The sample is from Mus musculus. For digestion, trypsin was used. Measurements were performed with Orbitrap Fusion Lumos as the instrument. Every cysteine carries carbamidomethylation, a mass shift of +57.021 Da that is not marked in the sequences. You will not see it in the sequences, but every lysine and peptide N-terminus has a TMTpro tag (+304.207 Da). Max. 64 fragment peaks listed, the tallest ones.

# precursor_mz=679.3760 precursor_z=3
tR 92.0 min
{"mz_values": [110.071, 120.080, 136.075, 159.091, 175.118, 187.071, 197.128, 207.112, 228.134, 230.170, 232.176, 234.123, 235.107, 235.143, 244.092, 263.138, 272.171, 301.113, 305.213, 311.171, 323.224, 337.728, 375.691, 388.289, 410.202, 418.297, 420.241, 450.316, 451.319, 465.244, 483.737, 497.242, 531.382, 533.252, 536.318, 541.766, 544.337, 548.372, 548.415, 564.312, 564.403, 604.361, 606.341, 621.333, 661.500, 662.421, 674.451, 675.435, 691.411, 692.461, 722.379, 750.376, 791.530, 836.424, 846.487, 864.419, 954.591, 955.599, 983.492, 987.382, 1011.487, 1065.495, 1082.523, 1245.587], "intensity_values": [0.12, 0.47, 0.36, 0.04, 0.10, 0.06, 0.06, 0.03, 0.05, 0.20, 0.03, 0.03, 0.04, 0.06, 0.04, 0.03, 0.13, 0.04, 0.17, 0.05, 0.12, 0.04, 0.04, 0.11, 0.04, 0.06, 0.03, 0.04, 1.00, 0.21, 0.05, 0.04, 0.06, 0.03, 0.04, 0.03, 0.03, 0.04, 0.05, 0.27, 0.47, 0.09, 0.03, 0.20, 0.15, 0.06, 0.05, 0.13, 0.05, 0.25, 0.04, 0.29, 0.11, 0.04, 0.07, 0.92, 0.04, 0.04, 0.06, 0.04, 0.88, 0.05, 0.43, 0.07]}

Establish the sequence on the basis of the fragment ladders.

The precursor's neutral mass is 2035.106 Da, given m/z 679.3760 and charge 3+.

The y series is read from the C-terminus and starts from water plus a proton (19.018):
y1 451.319: +432.301 = K(+304.21)
y2 564.403: +113.084 = L/I
y3 692.461: +128.058 = Q
y4 791.530: +99.069 = V
y5 954.591: +163.061 = Y
From the last y ion to the whole peptide (MH+): 1081.52 = unidentified residues

For the b series, read from the N-terminus and start from a proton (1.007):
b1 465.244: +464.237 = C(+57.02) with the terminal +304.21
b2 564.312: +99.068 = V
b3 621.333: +57.021 = G
b4 750.376: +129.043 = E
b5 864.419: +114.043 = N
b6 1011.487: +147.068 = F
b7 1082.523: +71.036 = A
b8 1245.587: +163.064 = Y

Spectrum assigned to CVGENFAYVQIK (calc. 2035.106 Da). The ladders do not distinguish L from I.

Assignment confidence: 99%
Annotation: 120.08 -> imm F; 136.08 -> imm Y; 187.07 -> int GE; 207.11 -> int AY-CO; 228.13 -> int VQ; 235.11 -> int AY; 235.14 -> int YV-CO; 244.09 -> int EN; 263.14 -> int YV; 301.11 -> int GEN; 305.21 -> tag ion; 451.32 -> y1+; 465.24 -> b1+; 536.32 -> a2+; 564.31 -> b2+; 564.40 -> y2+; 621.33 -> b3+; 674.45 -> y3-H2O+; 675.44 -> y3-NH3+; 692.46 -> y3+; 722.38 -> a4+; 750.38 -> b4+; 791.53 -> y4+; 836.42 -> a5+; 864.42 -> b5+; 954.59 -> y5+; 955.60 -> y5+ M+1; 983.49 -> a6+; 1011.49 -> b6+; 1065.50 -> b7-NH3+; 1082.52 -> b7+; 1245.59 -> b8+